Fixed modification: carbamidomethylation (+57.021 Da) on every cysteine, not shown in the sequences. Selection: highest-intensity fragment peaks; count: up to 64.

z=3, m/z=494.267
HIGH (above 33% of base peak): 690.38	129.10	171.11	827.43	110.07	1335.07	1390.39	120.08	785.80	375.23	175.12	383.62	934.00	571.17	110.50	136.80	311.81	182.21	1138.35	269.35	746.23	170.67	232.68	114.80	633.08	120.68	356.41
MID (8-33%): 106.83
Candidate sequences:
1. LGVAGAGQHISDSLR (90%)
Calculated mass: 1479.7794 Da
Share of listed intensity explained: 29%
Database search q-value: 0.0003
From protein: Aldo-keto reductase family 1 member B7-like (LOC115585596, A0A671VUF3)
Location: 290-304
Precursor neutral mass: 1479.779 Da
Order not shown by the fragments: L1-G2, V3-Q8, I10-D12, S13-L14
Fragment ions:
imm H: 110.07
b2: 171.11
y1: 175.12
y3: 375.23
y6: 690.38
y7: 827.43

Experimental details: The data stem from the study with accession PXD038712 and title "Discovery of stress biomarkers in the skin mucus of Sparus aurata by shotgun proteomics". The biological source of the sample is Sparus aurata. Recorded for this sample: material: skin mucus; treatment: hypoxia. The digesting enzyme was trypsin. The data come from Q Exactive.